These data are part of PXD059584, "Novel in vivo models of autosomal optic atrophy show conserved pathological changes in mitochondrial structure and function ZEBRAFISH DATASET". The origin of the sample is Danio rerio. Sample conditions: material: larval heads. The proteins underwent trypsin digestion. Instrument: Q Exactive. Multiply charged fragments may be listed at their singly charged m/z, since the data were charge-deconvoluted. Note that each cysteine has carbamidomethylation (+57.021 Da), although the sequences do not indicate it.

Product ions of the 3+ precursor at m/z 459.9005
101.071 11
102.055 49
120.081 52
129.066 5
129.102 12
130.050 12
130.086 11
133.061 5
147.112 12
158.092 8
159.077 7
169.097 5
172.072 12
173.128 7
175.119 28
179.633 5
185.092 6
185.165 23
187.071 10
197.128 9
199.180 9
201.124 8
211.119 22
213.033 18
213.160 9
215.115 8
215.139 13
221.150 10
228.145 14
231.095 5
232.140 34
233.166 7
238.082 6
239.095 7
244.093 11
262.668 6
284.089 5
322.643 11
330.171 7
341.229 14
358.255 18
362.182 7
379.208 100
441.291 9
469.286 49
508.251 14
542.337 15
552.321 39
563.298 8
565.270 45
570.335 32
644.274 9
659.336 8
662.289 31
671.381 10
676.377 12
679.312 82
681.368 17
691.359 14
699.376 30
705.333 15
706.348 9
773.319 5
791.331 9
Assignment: ARLQTENGEFGR [very strong, 99%]
Precursor mass error: -0.0 ppm
Share of listed intensity explained: 70%
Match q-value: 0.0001
Observed mass: 1376.680 Da
Peak identities:
175.119  y1
232.140  y2
379.208  y3
508.251  y4
565.270  y5
679.312  y6
228.145  b2
341.229  b3
469.286  b4
570.335  b5
699.376  b6
158.092  y1-NH3
215.115  y2-NH3
362.182  y3-NH3
662.289  y6-NH3
791.331  y7-NH3
211.119  b2-NH3
552.321  b5-H2O
681.368  b6-H2O
441.291  a4
542.337  a5
671.381  a6
159.077  internal-GE-CO
172.072  internal-NG
187.071  internal-GE
231.095  internal-TE
244.093  internal-EN
101.071  immonium Q
102.055  immonium E
120.081  immonium F